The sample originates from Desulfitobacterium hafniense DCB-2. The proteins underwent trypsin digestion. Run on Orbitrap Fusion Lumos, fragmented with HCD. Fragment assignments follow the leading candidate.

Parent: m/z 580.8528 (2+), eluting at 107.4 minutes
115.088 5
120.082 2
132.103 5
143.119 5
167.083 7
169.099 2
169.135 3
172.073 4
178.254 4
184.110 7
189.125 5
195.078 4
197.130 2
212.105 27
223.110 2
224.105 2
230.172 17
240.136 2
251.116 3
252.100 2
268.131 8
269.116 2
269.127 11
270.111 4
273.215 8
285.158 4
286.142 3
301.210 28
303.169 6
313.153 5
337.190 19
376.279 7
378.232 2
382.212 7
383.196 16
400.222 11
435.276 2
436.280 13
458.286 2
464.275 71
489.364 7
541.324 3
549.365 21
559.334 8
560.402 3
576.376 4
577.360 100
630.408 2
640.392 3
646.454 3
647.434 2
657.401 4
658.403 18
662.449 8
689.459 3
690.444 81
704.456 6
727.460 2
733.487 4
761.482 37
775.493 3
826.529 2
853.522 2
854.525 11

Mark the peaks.
  132.10 y1 +L
  189.13 y2 +G
  303.17 y3 +N
  400.22 y4 +P
  301.21 b1 +[TMT6plex]-A
  464.28 b2 +Y
  577.36 b3 +I
  690.44 b4 +L
  761.48 b5 +A
  285.16 y3-H2O
  286.14 y3-NH3
  382.21 y4-H2O
  383.20 y4-NH3
  273.22 a1
  436.28 a2
  549.37 a3
  662.45 a4
  733.49 a5
  169.10 int(AP)
  172.07 int(NG)
  184.11 int(PN-CO)
  212.11 int(PN)
  269.13 int(PNG)
  230.17 whole tag

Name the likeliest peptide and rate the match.
1. [TMT6plex]-AYILAPNGL 0.99

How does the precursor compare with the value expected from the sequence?
A theoretical m/z of 580.8475 puts the error at +9.2 ppm.

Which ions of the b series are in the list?
b1, b2, b3, b4 and b5.